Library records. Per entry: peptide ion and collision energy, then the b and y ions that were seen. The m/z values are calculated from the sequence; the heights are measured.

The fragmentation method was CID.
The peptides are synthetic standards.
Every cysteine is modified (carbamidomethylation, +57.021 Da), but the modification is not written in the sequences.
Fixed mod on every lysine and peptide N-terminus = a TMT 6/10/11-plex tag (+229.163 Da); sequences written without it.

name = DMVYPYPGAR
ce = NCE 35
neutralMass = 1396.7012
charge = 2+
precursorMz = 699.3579
Mass,abundance,Annotation
246.156,10,y2
303.178,20,y3
345.197,559,b1
400.230,200,y4
412.208,80,y7^2
476.238,539,b2
527.263,20,y9^2
563.294,100,y5
575.306,849,b3
660.346,849,y6
738.369,999,b4
823.410,709,y7
835.422,110,b5
922.478,380,y8
998.485,589,b6
1053.519,470,y9
1095.538,10,b7
1152.560,60,b8
1223.597,180,b9
$$$$

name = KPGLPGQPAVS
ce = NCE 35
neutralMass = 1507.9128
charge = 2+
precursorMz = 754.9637
Mass,abundance,Annotation
373.208,100,y4
504.834,30,b6^2
568.863,649,b7^2
587.428,280,b1
617.390,40,b8^2
652.908,759,b9^2
655.341,170,y7
702.442,999,b10^2
741.502,20,b3
854.586,300,b4
922.499,130,y10
1008.661,20,b6
1136.719,280,b7
$$$$

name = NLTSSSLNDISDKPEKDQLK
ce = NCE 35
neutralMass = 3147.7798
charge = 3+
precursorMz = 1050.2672
Mass,abundance,Annotation
344.213,30,b1
376.276,60,y1
457.297,30,b2
489.360,10,y2
545.355,30,y5^2
558.345,40,b3
617.418,130,y3
645.377,30,b4
658.403,120,y7^2
732.445,50,y4
819.441,50,b6
837.032,999,y8^2
894.545,50,y9^2
917.502,110,b13^2
932.525,30,b7
938.061,100,y10^2
966.028,30,b14^2
994.603,290,y11^2
1030.549,60,b15^2
1089.703,70,y5
1109.138,40,y13^2
1161.595,220,b9
1165.680,40,y14^2
1209.196,50,y15^2
1218.746,40,y6
1252.712,60,y16^2
1266.692,270,b17^2
1274.679,60,b10
1296.228,30,y17^2
1315.799,90,y7
1330.721,30,b18^2
1346.752,90,y18^2
1361.711,30,b11
1387.263,90,b19^2
1403.294,60,y19^2
1476.738,310,b12
1673.057,20,y8
1833.996,20,b13
$$$$

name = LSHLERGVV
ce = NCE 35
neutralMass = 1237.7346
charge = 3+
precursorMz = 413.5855
Mass,abundance,Annotation
118.086,13,y1
215.642,13,y4^2
284.176,756,b3^2
336.706,256,y6^2
340.718,135,b4^2
343.254,175,b1
405.240,148,b5^2
430.277,688,y4
448.751,27,y8^2
483.290,67,b6^2
511.801,162,b7^2
559.320,999,y5
561.335,810,b8^2
567.345,783,b3
672.404,999,y6
$$$$

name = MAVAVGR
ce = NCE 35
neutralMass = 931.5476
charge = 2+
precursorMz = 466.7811
Mass,abundance,Annotation
175.119,250,y1
232.140,50,y2
331.209,60,y3
361.211,320,b1
402.246,170,y4
432.248,300,b2
501.314,230,y5
531.316,430,b3
572.352,609,y6
602.353,999,b4
701.422,689,b5
758.443,500,b6
$$$$

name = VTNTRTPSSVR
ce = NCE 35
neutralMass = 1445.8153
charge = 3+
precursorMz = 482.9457
Mass,abundance,Annotation
175.119,354,y1
273.156,83,y5^2
274.187,42,y2
323.680,42,y6^2
329.239,104,b1
361.219,42,y3
401.730,437,y7^2
430.286,187,b2
448.251,42,y4
452.254,312,y8^2
509.275,62,y9^2
543.809,62,b8^2
544.329,166,b3
545.304,500,y5
559.799,125,y10^2
587.325,666,b9^2
636.859,812,b10^2
645.377,603,b4
646.352,999,y6
$$$$

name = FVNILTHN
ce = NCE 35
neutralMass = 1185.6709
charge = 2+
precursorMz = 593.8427
Mass,abundance,Annotation
270.120,280,y2
356.193,10,y6^2
371.167,200,y3
377.239,50,b1
476.307,90,b2
484.251,120,y4
527.816,809,b7^2
703.434,330,b4
711.378,20,y6
810.447,60,y7
816.518,769,b5
917.566,999,b6
$$$$

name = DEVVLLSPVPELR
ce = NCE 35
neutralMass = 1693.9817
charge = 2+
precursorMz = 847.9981
Mass,abundance,Annotation
288.203,260,y2
345.197,300,b1
474.240,659,b2
514.298,190,y4
573.308,699,b3
613.367,20,y5
672.377,969,b4
710.420,539,y6
785.461,999,b5
797.452,949,y7
898.545,839,b6
910.536,659,y8
985.577,559,b7
1023.620,759,y9
1082.630,30,b8
1122.688,649,y10
1181.698,270,b9
1221.757,380,y11
1350.799,230,y12
1407.793,150,b11
1520.877,60,b12
$$$$